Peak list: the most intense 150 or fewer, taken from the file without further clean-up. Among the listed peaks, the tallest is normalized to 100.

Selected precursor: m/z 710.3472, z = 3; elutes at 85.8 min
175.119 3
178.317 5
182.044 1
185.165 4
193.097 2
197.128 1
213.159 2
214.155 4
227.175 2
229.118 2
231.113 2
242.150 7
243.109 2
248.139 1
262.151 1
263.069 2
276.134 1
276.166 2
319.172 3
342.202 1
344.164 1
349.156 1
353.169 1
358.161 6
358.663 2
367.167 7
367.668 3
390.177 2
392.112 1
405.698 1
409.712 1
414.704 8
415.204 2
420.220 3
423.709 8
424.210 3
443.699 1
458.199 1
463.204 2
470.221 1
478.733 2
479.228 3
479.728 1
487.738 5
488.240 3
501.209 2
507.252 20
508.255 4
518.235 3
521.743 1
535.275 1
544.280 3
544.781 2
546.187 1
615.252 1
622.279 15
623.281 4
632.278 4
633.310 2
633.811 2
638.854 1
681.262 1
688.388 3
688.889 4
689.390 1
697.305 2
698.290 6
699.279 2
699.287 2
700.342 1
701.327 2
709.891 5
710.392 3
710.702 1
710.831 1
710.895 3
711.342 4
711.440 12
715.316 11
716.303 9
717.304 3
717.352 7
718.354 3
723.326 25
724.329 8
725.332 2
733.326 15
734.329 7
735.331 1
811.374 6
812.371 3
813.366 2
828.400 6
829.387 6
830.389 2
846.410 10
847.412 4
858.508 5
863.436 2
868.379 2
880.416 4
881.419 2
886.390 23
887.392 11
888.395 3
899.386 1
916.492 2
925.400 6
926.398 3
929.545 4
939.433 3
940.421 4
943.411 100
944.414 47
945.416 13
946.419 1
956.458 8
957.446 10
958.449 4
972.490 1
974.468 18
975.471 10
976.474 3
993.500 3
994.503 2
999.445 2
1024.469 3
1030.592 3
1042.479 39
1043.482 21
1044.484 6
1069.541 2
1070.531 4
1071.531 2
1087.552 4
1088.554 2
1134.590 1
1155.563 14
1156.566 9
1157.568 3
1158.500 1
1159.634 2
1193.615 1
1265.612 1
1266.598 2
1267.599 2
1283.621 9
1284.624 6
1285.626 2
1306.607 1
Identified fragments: [(175.119, "y1 +R"), (262.151, "y2 +S"), (319.172, "y3 +G"), (420.220, "y4 +T"), (507.252, "y5 +S"), (622.279, "y6 +D"), (723.326, "y7 +T"), (886.390, "y8 +Y"), (443.699, "y8 2+"), (943.411, "y9 +G"), (1042.479, "y10 +V"), (521.743, "y10 2+"), (1155.563, "y11 +I"), (1283.621, "y12 +Q"), (276.134, "b2 +QF"), (390.177, "b3 +N"), (518.235, "b4 +Q"), (632.278, "b5 +N"), (733.326, "b6 +T"), (846.410, "b7 +I"), (974.468, "b8 +Q"), (1087.552, "b9 +I"), (868.379, "y8-H2O"), (925.400, "y9-H2O"), (463.204, "y9-H2O 2+"), (1024.469, "y10-H2O"), (1265.612, "y12-H2O"), (1266.598, "y12-NH3"), (633.310, "y12-H2O 2+"), (501.209, "b4-NH3"), (615.252, "b5-NH3"), (715.316, "b6-H2O"), (716.303, "b6-NH3"), (828.400, "b7-H2O"), (829.387, "b7-NH3"), (956.458, "b8-H2O"), (957.446, "b8-NH3"), (1069.541, "b9-H2O"), (1070.531, "b9-NH3"), (248.139, "a2"), (185.165, "int(IV-CO)"), (213.159, "int(IV)"), (214.155, "int(IQ-CO)"), (242.150, "int(IQ)"), (243.109, "int(NQ)"), (458.199, "int(NQNT)"), (508.255, "y5 isotope"), (623.281, "y6 isotope"), (633.811, "y12-H2O 2+ isotope"), (717.304, "b6-NH3 isotope"), (724.329, "y7 isotope"), (725.332, "y7 2nd isotope"), (734.329, "b6 isotope"), (735.331, "b6 2nd isotope"), (830.389, "b7-NH3 isotope"), (847.412, "b7 isotope"), (887.392, "y8 isotope"), (888.395, "y8 2nd isotope"), (926.398, "y9-H2O isotope"), (944.414, "y9 isotope"), (945.416, "y9 2nd isotope"), (946.419, "y9 3rd isotope"), (958.449, "b8-NH3 isotope"), (975.471, "b8 isotope"), (976.474, "b8 2nd isotope"), (1043.482, "y10 isotope"), (1044.484, "y10 2nd isotope"), (1071.531, "b9-NH3 isotope"), (1088.554, "b9 isotope"), (1156.566, "y11 isotope"), (1157.568, "y11 2nd isotope"), (1267.599, "y12-NH3 isotope"), (1284.624, "y12 isotope"), (1285.626, "y12 2nd isotope")]
Candidate: QFNQNTIQIVGYTDSTGSR
Est. probability: 0.99
Modified residues: none
Theoretical neutral mass: 2128.0185 Da
Mass error: +0.6 ppm
Share of listed intensity explained: 75%
Backbone bonds with an ion: 17 of 18
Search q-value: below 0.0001
Observed mass: 2128.020 Da
Residues whose order the peaks leave open: Q1-F2

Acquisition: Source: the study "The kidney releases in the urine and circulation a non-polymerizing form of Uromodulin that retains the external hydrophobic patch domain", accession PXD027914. The sample: organism: Homo sapiens; method: Orbitrap Fusion Lumos, trypsin digest, EThcD. Proteolysis: trypsin. Fragmentation: HCD.